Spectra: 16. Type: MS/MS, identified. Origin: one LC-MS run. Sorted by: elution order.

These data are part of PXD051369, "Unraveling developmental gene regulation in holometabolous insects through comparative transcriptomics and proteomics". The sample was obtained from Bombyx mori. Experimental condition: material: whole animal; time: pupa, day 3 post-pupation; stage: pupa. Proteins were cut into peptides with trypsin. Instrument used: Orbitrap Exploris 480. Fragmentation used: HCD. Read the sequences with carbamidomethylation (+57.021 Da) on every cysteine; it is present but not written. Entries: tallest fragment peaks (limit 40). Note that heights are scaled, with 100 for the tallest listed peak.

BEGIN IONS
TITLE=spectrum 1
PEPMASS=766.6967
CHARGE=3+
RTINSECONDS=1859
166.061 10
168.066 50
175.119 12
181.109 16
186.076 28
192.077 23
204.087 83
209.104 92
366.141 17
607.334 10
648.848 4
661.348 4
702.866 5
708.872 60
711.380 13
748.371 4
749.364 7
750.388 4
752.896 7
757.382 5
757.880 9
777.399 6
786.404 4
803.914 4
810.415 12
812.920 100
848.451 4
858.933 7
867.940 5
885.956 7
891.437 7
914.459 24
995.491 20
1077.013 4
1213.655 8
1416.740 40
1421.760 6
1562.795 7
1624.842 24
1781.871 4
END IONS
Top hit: AHPDVEKN[Glycan:HexNAc2Hex2Fuc1]ATALR
ID confidence: 90%
Peak assignments: 175.119 y1, 1213.655 y11, 607.334 y11 2+, 209.104 b2, 777.399 b7, 891.437 b8, 181.109 a2, 168.066 ox HexNAc-2H2O, 186.076 ox HexNAc-H2O, 204.087 ox HexNAc, 366.141 ox HexHexNAc, 711.380 Y0 2+, 812.920 Y1 2+, 885.956 Y1+Fuc 2+, 914.459 Y2 2+, 995.491 Y3 2+, 1421.760 Y0, 1624.842 Y1

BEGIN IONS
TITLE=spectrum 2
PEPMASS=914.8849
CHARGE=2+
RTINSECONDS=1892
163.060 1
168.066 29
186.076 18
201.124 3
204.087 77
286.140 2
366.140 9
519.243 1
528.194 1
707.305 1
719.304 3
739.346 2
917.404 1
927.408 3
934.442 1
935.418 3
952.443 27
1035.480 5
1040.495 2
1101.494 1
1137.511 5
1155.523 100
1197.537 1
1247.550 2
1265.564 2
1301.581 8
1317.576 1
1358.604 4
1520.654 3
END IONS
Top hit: DLGMSN[Glycan:HexNAc2Hex2Fuc1]TSK
ID confidence: 90%
Peak assignments: 286.140 b3, 719.304 b7, 519.243 y5-NH3, 707.305 y7-NH3, 201.124 a2, 168.066 ox HexNAc-2H2O, 186.076 ox HexNAc-H2O, 204.087 ox HexNAc, 366.140 ox HexHexNAc, 528.194 ox Hex2HexNAc, 952.443 Y0, 1155.523 Y1, 1301.581 Y1+Fuc, 1358.604 Y2, 1520.654 Y3

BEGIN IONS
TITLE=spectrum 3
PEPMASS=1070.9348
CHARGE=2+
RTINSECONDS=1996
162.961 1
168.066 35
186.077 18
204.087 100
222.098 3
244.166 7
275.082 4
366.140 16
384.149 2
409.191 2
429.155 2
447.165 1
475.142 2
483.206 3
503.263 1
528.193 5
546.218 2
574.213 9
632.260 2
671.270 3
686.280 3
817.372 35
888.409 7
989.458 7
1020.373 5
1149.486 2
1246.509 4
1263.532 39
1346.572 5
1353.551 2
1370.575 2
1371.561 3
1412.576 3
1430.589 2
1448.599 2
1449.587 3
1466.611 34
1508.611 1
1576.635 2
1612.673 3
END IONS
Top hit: N[Glycan:HexNAc2Hex2Fuc1]CTAPGCCVPK at M+1
ID confidence: 90%
Peak assignments: 244.166 y2, 503.263 y4, 817.372 y7, 409.191 y7 2+, 888.409 y8, 989.458 y9, 1149.486 y10, 275.082 b2, 447.165 b4, 1020.373 b9, 429.155 b4-H2O, 168.066 ox HexNAc-2H2O, 186.077 ox HexNAc-H2O, 204.087 ox HexNAc, 366.140 ox HexHexNAc, 528.193 ox Hex2HexNAc, 1263.532 Y0, 1466.611 Y1, 1612.673 Y1+Fuc, 475.142 int PGCC, 574.213 int PGCCV, 671.270 int PGCCVP

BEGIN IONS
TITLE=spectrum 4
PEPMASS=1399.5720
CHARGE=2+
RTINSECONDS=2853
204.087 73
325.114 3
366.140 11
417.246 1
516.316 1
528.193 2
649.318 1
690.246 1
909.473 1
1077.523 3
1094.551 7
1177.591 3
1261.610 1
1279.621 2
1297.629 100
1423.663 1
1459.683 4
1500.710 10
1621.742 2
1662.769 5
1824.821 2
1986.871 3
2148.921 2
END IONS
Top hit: AN[Glycan:HexNAc2Hex8]YTEVIER at M+1
ID confidence: 90%
Peak assignments: 417.246 y3, 516.316 y4, 909.473 y7, 204.087 ox HexNAc, 366.140 ox HexHexNAc, 528.193 ox Hex2HexNAc, 649.318 Y1 2+, 1094.551 Y0, 1297.629 Y1, 1500.710 Y2, 1662.769 Y3, 1824.821 Y4, 1986.871 Y5

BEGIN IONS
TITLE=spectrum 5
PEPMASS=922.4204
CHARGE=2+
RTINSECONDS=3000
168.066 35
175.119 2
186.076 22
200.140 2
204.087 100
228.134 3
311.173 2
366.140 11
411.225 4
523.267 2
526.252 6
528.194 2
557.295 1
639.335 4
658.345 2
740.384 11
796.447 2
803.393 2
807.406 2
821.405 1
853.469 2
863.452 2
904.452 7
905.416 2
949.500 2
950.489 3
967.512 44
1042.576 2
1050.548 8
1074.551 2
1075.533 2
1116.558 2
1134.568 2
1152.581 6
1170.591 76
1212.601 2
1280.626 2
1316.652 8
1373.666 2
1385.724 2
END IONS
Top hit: N[Glycan:HexNAc2Hex2Fuc1]ITIDTYK
ID confidence: 90%
Peak assignments: 411.225 y3, 526.252 y4, 639.335 y5, 740.384 y6, 853.469 y7, 228.134 b2, 557.295 b5, 658.345 b6, 821.405 b7, 311.173 b3-H2O, 803.393 b7-H2O, 200.140 a2, 168.066 ox HexNAc-2H2O, 186.076 ox HexNAc-H2O, 204.087 ox HexNAc, 366.140 ox HexHexNAc, 528.194 ox Hex2HexNAc, 967.512 Y0, 1170.591 Y1, 1316.652 Y1+Fuc, 1373.666 Y2

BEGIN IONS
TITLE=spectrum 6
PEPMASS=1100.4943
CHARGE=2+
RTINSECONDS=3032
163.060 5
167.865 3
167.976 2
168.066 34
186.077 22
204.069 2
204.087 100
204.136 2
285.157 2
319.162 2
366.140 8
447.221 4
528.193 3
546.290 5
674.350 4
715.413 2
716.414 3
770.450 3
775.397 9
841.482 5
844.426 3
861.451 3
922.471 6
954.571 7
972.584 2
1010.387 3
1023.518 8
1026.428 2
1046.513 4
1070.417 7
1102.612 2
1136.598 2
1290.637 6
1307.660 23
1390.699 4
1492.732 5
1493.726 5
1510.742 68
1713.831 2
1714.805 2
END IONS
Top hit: GN[Glycan:HexNAc2Hex3]ITFTQVQDGK
ID confidence: 90%
Peak assignments: 204.136 y2, 319.162 y3, 447.221 y4, 546.290 y5, 674.350 y6, 775.397 y7, 922.471 y8, 1023.518 y9, 1136.598 y10, 285.157 b3, 861.451 b8, 844.426 b8-NH3, 168.066 ox HexNAc-2H2O, 186.077 ox HexNAc-H2O, 204.087 ox HexNAc, 366.140 ox HexHexNAc, 528.193 ox Hex2HexNAc, 1307.660 Y0, 1510.742 Y1, 1713.831 Y2

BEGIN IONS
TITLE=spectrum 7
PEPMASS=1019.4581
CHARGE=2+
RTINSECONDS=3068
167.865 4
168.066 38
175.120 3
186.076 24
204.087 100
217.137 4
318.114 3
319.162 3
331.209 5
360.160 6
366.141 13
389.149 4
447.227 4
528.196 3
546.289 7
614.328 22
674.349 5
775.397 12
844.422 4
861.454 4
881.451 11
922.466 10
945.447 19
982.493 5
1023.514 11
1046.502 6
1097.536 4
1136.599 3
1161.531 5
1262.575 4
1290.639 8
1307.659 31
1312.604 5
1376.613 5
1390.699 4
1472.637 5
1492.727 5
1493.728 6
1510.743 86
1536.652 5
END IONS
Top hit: GNITFTQVQDGK with an N-glycan of about 730 Da, composition not settled
ID confidence: 90%
Peak assignments: 319.162 y3, 546.289 y5, 674.349 y6, 775.397 y7, 922.466 y8, 1023.514 y9, 1136.599 y10, 861.454 b8, 844.422 b8-NH3, 168.066 ox HexNAc-2H2O, 186.076 ox HexNAc-H2O, 204.087 ox HexNAc, 366.141 ox HexHexNAc, 528.196 ox Hex2HexNAc, 1307.659 Y0, 1510.743 Y1

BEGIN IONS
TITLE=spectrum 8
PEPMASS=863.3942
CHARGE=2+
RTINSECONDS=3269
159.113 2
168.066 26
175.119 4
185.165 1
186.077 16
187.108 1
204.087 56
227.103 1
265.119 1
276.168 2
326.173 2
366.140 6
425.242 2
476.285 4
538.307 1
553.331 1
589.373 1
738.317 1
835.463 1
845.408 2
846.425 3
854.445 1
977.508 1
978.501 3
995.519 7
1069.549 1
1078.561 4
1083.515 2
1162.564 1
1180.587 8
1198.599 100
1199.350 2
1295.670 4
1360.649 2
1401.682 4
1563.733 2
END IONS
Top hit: EYN[Glycan:HexNAc2Hex2]ISITR
ID confidence: 90%
Peak assignments: 175.119 y1, 276.168 y2, 476.285 y4, 589.373 y5, 265.119 a2, 168.066 ox HexNAc-2H2O, 186.077 ox HexNAc-H2O, 204.087 ox HexNAc, 366.140 ox HexHexNAc, 995.519 Y0, 1198.599 Y1, 1401.682 Y2, 1563.733 Y3

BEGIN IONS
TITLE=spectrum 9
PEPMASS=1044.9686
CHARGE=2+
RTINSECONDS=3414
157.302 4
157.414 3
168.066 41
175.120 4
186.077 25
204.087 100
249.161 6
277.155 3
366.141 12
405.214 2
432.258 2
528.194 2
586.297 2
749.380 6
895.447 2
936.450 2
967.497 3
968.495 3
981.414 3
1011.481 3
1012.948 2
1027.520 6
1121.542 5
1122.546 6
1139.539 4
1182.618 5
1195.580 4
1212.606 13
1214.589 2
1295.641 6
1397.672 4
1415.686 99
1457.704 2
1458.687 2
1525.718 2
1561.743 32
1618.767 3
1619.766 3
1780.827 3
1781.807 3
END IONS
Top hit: YLQFDN[Glycan:HexNAc2Hex2Fuc1]GTVR
ID confidence: 90%
Peak assignments: 175.120 y1, 432.258 y4, 936.450 y8, 277.155 b2, 405.214 b3, 249.161 a2, 168.066 ox HexNAc-2H2O, 186.077 ox HexNAc-H2O, 204.087 ox HexNAc, 366.141 ox HexHexNAc, 528.194 ox Hex2HexNAc, 1212.606 Y0, 1415.686 Y1, 1561.743 Y1+Fuc, 1618.767 Y2, 1780.827 Y3, 1619.766 Y2 isotope

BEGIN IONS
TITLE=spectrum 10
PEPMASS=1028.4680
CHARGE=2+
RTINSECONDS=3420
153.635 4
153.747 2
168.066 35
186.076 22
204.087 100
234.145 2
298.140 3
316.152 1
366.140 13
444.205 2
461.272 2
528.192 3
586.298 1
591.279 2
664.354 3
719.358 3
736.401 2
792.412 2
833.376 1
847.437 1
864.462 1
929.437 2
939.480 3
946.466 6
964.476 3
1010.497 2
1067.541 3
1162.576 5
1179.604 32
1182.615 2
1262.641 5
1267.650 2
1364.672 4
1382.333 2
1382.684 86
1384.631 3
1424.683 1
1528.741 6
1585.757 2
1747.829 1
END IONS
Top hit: DSIQFQN[Glycan:HexNAc2Hex2Fuc1]LSK
ID confidence: 90%
Peak assignments: 234.145 y2, 461.272 y4, 736.401 y6, 864.462 y7, 316.152 b3, 591.279 b5, 833.376 b7, 946.466 b8, 847.437 y7-NH3, 298.140 b3-H2O, 929.437 b8-NH3, 168.066 ox HexNAc-2H2O, 186.076 ox HexNAc-H2O, 204.087 ox HexNAc, 366.140 ox HexHexNAc, 528.192 ox Hex2HexNAc, 1179.604 Y0, 1382.684 Y1, 1528.741 Y1+Fuc, 1585.757 Y2, 1747.829 Y3

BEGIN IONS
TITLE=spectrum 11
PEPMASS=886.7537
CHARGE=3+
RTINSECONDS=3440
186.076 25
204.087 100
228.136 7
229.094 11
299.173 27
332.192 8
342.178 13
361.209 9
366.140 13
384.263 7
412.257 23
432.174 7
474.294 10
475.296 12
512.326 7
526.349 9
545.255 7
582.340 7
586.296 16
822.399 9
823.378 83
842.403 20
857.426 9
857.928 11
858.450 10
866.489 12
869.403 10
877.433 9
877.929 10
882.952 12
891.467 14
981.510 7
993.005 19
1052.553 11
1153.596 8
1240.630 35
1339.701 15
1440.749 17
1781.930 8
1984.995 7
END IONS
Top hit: NNLTVSTADGNLHINAK carrying about 876 Da of N-glycan of unsettled composition
ID confidence: 90%
Peak assignments: 332.192 y3, 582.340 y5, 866.489 y8, 981.510 y9, 1052.553 y10, 1153.596 y11, 1240.630 y12, 1339.701 y13, 1440.749 y14, 229.094 b2, 342.178 b3, 186.076 ox HexNAc-H2O, 204.087 ox HexNAc, 366.140 ox HexHexNAc, 891.467 Y0 2+, 993.005 Y1 2+, 1781.930 Y0, 1984.995 Y1, 228.136 int NL, 299.173 int INA

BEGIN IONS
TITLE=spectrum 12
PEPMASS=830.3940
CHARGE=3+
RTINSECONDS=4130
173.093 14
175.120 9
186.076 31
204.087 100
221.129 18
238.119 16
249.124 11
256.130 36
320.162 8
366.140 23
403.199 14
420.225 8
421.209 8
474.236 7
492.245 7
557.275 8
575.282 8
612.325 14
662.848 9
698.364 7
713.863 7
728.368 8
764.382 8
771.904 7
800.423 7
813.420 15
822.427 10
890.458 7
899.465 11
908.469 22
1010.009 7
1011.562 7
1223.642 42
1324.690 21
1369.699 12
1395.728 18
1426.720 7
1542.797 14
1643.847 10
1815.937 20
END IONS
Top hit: ATTFATPDAIVHVNR with an N-glycan of about 876 Da, composition not settled
ID confidence: 90%
Peak assignments: 175.120 y1, 173.093 b2, 421.209 b4, 492.245 b5, 1324.690 b13, 662.848 b13 2+, 256.130 b3-H2O, 403.199 b4-H2O, 474.236 b5-H2O, 575.282 b6-H2O, 186.076 ox HexNAc-H2O, 204.087 ox HexNAc, 366.140 ox HexHexNAc, 908.469 Y1 2+, 1010.009 Y2 2+, 1815.937 Y1, 221.129 int TF-CO, 249.124 int TF, 320.162 int TFA

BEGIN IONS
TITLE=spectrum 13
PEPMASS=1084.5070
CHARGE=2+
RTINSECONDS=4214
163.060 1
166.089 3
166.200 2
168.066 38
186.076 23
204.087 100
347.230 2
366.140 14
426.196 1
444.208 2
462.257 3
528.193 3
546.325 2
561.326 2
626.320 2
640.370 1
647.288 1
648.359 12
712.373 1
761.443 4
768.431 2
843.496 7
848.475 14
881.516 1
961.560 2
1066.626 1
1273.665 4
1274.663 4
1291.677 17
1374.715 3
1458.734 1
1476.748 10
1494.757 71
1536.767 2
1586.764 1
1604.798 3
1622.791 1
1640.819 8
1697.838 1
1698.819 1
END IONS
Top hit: ESN[Glycan:HexNAc2Hex2Fuc1]ISISVDSLK
ID confidence: 90%
Peak assignments: 347.230 y3, 462.257 y4, 561.326 y5, 648.359 y6, 761.443 y7, 848.475 y8, 961.560 y9, 444.208 b4, 426.196 b4-H2O, 626.320 b6-H2O, 168.066 ox HexNAc-2H2O, 186.076 ox HexNAc-H2O, 204.087 ox HexNAc, 366.140 ox HexHexNAc, 528.193 ox Hex2HexNAc, 1291.677 Y0, 1494.757 Y1, 1640.819 Y1+Fuc, 1697.838 Y2

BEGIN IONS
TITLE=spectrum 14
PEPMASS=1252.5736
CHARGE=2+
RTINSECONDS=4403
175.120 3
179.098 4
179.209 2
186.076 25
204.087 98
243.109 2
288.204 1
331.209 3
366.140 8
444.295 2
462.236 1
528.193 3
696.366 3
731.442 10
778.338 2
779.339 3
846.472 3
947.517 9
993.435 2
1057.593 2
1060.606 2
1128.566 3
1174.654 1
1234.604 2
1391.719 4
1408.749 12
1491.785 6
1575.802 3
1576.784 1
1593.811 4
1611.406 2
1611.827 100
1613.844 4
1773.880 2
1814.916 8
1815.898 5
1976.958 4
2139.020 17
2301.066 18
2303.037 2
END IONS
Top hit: YAN[Glycan:HexNAc3Hex3]ITDSSIIGVR
ID confidence: 90%
Peak assignments: 175.120 y1, 331.209 y3, 444.295 y4, 731.442 y7, 846.472 y8, 947.517 y9, 1060.606 y10, 1174.654 y11, 462.236 b4, 186.076 ox HexNAc-H2O, 204.087 ox HexNAc, 366.140 ox HexHexNAc, 528.193 ox Hex2HexNAc, 1408.749 Y0, 1611.827 Y1, 1814.916 Y2, 1976.958 Y3, 2139.020 Y4, 2301.066 Y5

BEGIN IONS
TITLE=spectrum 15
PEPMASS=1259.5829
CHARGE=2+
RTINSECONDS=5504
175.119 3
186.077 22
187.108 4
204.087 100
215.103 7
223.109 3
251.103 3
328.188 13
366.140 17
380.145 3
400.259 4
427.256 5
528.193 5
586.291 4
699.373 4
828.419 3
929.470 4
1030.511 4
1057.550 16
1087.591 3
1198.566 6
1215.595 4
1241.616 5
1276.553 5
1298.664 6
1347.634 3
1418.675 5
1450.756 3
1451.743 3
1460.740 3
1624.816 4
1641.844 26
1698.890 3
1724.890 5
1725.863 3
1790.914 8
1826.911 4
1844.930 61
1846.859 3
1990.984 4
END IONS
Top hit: DVLVAN[Glycan:HexNAc2Hex2Fuc1]TTELEFYK
ID confidence: 90%
Peak assignments: 586.291 y4, 699.373 y5, 828.419 y6, 929.470 y7, 1030.511 y8, 1215.595 y10, 215.103 b2, 328.188 b3, 427.256 b4, 1198.566 y10-NH3, 187.108 a2, 186.077 ox HexNAc-H2O, 204.087 ox HexNAc, 366.140 ox HexHexNAc, 528.193 ox Hex2HexNAc, 1641.844 Y0, 1844.930 Y1, 1990.984 Y1+Fuc

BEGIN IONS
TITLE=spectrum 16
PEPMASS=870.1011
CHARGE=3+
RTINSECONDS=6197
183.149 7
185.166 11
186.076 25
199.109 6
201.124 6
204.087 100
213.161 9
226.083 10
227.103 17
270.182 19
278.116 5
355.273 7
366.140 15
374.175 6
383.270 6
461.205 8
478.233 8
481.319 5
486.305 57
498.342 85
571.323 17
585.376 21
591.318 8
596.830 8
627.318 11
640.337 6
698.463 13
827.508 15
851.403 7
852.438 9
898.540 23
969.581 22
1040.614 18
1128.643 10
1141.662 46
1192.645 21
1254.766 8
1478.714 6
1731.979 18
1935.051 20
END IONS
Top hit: VTYNITAAAELVPLTR plus an N-glycan near 876 Da; its composition is open
ID confidence: 90%
Peak assignments: 486.305 y4, 585.376 y5, 698.463 y6, 827.508 y7, 898.540 y8, 969.581 y9, 1040.614 y10, 1141.662 y11, 1254.766 y12, 201.124 b2, 478.233 b4, 591.318 b5, 461.205 b4-NH3, 186.076 ox HexNAc-H2O, 204.087 ox HexNAc, 366.140 ox HexHexNAc, 1731.979 Y0, 1935.051 Y1, 185.166 int LV-CO, 213.161 int LV, 278.116 int YN